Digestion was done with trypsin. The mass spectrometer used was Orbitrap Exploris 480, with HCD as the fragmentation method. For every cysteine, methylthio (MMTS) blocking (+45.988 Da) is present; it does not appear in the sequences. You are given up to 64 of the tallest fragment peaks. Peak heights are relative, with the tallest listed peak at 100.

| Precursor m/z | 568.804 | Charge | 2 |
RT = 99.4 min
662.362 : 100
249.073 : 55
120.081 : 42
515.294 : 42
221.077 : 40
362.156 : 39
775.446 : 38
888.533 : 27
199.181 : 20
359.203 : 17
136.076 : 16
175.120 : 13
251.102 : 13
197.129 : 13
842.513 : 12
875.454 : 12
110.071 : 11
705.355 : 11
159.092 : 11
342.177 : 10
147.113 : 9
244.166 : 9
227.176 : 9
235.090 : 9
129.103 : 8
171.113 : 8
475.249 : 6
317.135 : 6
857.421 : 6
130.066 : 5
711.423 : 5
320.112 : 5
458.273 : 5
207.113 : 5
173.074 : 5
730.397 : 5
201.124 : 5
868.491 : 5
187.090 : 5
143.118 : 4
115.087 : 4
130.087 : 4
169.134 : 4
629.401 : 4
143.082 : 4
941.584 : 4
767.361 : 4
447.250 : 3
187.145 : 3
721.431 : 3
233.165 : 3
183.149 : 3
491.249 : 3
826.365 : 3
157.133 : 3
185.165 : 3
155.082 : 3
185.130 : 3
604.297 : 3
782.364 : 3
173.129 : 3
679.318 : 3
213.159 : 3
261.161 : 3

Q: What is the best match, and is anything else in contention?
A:
* CVLIFGVPSR - very high

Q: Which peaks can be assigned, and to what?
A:
  175.120 y1
  359.203 y3
  458.273 y4
  515.294 y5
  662.362 y6
  775.446 y7
  888.533 y8
  249.073 b2
  362.156 b3
  875.454 b8
  342.177 y3-NH3
  604.297 b5-H2O
  221.077 a2
  169.134 int(VP-CO)
  185.165 int(VL-CO)
  197.129 int(VP)
  199.181 int(LI-CO)
  213.159 int(VL)
  227.176 int(LI)
  233.165 int(IF-CO)
  261.161 int(IF)
  120.081 imm. F

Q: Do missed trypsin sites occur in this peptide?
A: Missed sites: 0.

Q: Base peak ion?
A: The peak at m/z 662.362 belongs to y6, i.e. the last 6 residues (FGVPSR), charge 1+.